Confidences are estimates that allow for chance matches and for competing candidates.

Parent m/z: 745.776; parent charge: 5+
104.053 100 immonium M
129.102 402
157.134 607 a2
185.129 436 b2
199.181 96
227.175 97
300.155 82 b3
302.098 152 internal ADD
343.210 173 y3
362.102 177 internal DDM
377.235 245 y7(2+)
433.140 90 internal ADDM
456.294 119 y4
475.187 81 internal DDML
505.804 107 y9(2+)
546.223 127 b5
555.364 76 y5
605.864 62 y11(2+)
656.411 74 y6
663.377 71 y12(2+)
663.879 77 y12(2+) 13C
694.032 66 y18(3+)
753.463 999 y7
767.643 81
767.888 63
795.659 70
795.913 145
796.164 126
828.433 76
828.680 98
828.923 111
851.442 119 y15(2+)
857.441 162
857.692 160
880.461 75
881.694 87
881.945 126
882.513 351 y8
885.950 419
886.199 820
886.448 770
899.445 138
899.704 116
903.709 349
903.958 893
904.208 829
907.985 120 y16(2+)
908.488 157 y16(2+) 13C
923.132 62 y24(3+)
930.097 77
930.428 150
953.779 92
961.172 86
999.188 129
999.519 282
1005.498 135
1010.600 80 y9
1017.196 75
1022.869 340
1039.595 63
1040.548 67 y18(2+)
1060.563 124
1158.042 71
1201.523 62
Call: IADDMLADIEKDTVDHQLNFDDSLKEPTVLPAR
Match confidence: 99%
Not ruled out: -
Formula: C161H258N42O57S
Monoisotopic mass: 3723.8302 Da
Explained intensity: 38%
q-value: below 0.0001
Protein: DNA gyrase subunit A (gyrA, F0RHG5)
Order not fixed by the main ion series: I1-A2, D4-M5, L6-I9, E10-D15, H16-Q17, N19-D21, S23-L24, P31-R33

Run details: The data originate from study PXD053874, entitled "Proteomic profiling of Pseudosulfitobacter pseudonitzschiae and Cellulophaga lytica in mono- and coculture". Species listed for the study: Cellulophaga lytica and Pseudosulfitobacter pseudonitzschiae. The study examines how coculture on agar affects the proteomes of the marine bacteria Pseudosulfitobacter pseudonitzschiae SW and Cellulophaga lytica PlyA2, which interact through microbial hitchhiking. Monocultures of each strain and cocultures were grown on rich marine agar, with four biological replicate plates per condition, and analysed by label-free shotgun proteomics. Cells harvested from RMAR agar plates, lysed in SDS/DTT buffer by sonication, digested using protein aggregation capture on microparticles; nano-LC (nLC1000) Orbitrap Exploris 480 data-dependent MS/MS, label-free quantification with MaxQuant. Recorded for this sample: material: cells from agar colonies; medium: RMAR agar (1.2% agar). Protease for the digest: trypsin. Instrument: Orbitrap Exploris 480 (fragmentation by HCD).